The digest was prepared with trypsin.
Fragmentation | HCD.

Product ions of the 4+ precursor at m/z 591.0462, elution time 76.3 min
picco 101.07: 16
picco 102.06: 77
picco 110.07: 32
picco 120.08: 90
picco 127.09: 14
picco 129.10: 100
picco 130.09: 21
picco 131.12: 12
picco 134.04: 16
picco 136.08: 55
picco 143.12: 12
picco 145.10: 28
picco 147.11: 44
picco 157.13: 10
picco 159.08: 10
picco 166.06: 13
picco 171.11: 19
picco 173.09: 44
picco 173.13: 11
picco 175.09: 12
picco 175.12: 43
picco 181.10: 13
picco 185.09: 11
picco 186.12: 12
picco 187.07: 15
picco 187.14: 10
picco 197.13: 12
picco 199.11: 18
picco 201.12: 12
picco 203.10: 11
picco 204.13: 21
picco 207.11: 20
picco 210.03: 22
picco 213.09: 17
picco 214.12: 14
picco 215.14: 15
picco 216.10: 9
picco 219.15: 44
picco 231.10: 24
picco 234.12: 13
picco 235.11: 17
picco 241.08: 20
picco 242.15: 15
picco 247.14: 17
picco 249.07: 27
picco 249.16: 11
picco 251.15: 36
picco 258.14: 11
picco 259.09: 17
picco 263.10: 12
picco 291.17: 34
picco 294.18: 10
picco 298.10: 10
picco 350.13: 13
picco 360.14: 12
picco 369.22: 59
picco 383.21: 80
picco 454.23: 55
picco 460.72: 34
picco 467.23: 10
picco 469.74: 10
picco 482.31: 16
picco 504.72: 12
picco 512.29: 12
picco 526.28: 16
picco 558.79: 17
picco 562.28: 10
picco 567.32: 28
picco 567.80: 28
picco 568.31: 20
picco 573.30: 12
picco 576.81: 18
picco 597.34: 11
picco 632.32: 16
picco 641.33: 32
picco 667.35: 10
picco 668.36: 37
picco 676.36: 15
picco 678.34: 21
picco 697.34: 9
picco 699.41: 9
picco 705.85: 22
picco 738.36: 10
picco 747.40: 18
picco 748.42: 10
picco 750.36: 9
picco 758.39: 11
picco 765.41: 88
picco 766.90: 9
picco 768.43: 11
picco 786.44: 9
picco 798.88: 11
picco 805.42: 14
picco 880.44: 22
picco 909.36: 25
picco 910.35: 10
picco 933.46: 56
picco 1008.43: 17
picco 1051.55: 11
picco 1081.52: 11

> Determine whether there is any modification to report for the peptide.
Yes; deamidation on N8.

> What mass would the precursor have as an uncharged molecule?
2360.156 Da, i.e. (m/z − 1.00728) × 4.

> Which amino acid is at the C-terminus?
The residue is lysine (K).

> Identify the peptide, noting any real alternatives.
VNKTHSVN[Deamidated]GITEEADPTIYSGK
Conf.: 98%

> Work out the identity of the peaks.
{"y1": 147.11, "y2": 204.13, "y3": 291.17, "y4": 454.23, "y5": 567.32, "y6": 668.36, "y7": 765.41, "y7++": 383.21, "y8": 880.44, "b2": 214.12, "b6": 667.35, "b9++": 469.74, "b10": 1051.55, "b10++": 526.28, "b11++": 576.81, "b12++": 641.33, "b13++": 705.85, "b15++": 798.88, "y1-H2O": 129.10, "y1-NH3": 130.09, "y7-H2O": 747.40, "y9-H2O": 933.46, "y9-H2O++": 467.23, "b11-H2O++": 567.80, "b12-H2O++": 632.32, "b13-NH3++": 697.34, "a2": 186.12, "int(TEE)": 360.14, "immonium E": 102.06, "immonium H": 110.07, "immonium Y": 136.08}

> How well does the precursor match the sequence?
Taking 591.0447 as the calculated m/z, the error equals +2.6 ppm.

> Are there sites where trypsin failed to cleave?
1 missed, following K3.

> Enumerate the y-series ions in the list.
y1, y2, y3, y4, y5, y6, y7 and y8.

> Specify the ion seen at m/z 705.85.
The peak at m/z 705.85 is assigned to b13++, which represents the first 13 residues (VNKTHSVNGITEE), charge 2+.